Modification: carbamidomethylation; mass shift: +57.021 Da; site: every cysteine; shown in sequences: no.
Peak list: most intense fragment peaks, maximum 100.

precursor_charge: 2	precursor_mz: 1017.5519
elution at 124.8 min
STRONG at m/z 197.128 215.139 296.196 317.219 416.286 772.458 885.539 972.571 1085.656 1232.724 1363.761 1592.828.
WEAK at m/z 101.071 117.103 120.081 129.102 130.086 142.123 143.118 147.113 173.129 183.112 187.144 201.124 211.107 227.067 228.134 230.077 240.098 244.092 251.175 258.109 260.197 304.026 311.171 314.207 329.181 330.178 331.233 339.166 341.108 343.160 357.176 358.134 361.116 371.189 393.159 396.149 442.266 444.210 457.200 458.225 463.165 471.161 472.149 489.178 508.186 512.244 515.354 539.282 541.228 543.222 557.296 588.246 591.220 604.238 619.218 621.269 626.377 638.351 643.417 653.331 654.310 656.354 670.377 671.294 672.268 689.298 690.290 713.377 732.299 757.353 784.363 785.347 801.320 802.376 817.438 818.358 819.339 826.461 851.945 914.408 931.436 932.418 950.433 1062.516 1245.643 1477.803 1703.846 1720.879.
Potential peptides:
1) ITVQDNMFLSIEQVVGIK (0.99)
Modifications: none
Peak labels: 101.071 -> imm Q, 120.081 -> imm F, 129.102 -> y1-18, 130.086 -> y1-17, 147.113 -> y1, 173.129 -> internal-TV-28, 183.112 -> internal-TV-18, 187.144 -> a2, 197.128 -> b2-18, 201.124 -> internal-TV, 215.139 -> b2, 228.134 -> internal-VQ, 230.077 -> internal-DN, 240.098 -> internal-EQ-18, 244.092 -> internal-QD, 258.109 -> internal-EQ, 260.197 -> y2, 296.196 -> b3-18, 311.171 -> internal-TVQ-18, 314.207 -> b3, 317.219 -> y3, 329.181 -> internal-TVQ, 339.166 -> internal-EQV-18, 343.160 -> internal-VQD, 357.176 -> internal-EQV, 358.134 -> internal-QDN, 361.116 -> internal-DNM, 393.159 -> internal-NMF, 416.286 -> y4, 442.266 -> b4, 444.210 -> internal-TVQD, 457.200 -> internal-VQDN, 458.225 -> internal-SIEQ, 489.178 -> internal-QDNM, 508.186 -> internal-DNMF, 515.354 -> y5, 539.282 -> b5-18, 557.296 -> b5, 643.417 -> y6, 653.331 -> b6-18, 654.310 -> b6-17, 772.458 -> y7, 784.363 -> b7-18, 785.347 -> b7-17, 802.376 -> b7, 851.945 -> y15-18(2+), 885.539 -> y8, 931.436 -> b8-18, 932.418 -> b8-17, 972.571 -> y9, 1085.656 -> y10, 1232.724 -> y11, 1363.761 -> y12, 1477.803 -> y13, 1592.828 -> y14, 1720.879 -> y15

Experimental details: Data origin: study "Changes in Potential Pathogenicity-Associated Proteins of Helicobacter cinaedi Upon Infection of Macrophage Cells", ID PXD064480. Source organism: Helicobacter cinaedi CCUG 18818 = ATCC BAA-847. Conditions of this sample: strain: ATCC BAA-847. Proteins were digested with trypsin. Instrument used: Q Exactive HF.